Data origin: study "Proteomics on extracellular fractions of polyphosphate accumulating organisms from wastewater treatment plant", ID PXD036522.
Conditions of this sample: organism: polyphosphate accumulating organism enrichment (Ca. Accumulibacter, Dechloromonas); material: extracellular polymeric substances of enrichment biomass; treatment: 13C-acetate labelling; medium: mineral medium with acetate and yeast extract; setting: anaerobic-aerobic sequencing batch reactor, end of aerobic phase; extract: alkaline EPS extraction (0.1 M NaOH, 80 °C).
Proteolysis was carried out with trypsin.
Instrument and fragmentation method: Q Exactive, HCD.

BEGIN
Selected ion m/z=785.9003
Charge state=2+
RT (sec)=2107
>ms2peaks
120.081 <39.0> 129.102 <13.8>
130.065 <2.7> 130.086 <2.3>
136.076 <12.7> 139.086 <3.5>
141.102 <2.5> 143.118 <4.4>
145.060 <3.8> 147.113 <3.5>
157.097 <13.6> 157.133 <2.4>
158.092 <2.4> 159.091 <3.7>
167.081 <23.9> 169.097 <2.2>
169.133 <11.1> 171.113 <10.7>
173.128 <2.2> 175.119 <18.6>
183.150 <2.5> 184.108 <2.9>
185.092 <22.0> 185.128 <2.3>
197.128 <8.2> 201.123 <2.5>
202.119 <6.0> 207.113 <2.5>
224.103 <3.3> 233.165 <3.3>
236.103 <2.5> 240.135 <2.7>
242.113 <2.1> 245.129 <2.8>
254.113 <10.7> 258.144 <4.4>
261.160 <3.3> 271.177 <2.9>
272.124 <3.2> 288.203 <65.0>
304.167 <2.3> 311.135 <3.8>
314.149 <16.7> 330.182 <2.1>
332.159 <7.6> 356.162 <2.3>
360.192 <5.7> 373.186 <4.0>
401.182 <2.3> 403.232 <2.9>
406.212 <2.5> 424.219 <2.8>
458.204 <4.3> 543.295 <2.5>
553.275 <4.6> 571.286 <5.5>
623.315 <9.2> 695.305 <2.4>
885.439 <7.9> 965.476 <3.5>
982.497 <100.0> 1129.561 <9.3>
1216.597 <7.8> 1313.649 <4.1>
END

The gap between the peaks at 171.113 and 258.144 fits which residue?
It works out to 87.031, which fits serine (S) (residue mass 87.032).

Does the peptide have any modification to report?
No, none.

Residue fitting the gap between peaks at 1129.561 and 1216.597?
Between the peaks lies a gap of 87.036, matching serine (S), for which the residue mass is 87.032.

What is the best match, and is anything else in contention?
LGSPSFPVYGYDLR (prob. 99%)

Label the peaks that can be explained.
982.497 [y8], 288.203 [y2], 120.081 [imm. F], 167.081 [int(SP-H2O)], 185.092 [int(SP)], 175.119 [y1], 314.149 [int(PSF-H2O)], 157.097 [int(SP-CO)], 136.076 [imm. Y], 169.133 [int(PV-CO)], 171.113 [b2], 254.113 [int(SPS-H2O)], 1129.561 [y9], 623.315 [y5], 197.128 [int(PV)], 885.439 [y7], 1216.597 [y10], 332.159 [int(PSF)], 360.192 [int(PVY)], 571.286 [b6-H2O], 258.144 [b3], 143.118 [a2], 1313.649 [y11], 145.060 [int(GS)], 965.476 [y8-NH3], 224.103 [int(GSP-H2O)], 272.124 [int(SPS)], 271.177 [y2-NH3], 403.232 [y3], 245.129 [int(FP)], 424.219 [b5-H2O], 240.135 [b3-H2O], 158.092 [y1-NH3], 695.305 [int(PVYGYD)], 242.113 [int(GSP)]

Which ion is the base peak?
m/z 982.497 represents y8, namely the last 8 residues (PVYGYDLR), charge 1+.

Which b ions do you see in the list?
b2 and b3.

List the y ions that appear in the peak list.
y1, y2, y3, y5, y7, y8, y9, y10 and y11.

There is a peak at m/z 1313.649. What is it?
m/z 1313.649 is due to y11, that is, the last 11 residues (PSFPVYGYDLR), charge 1+.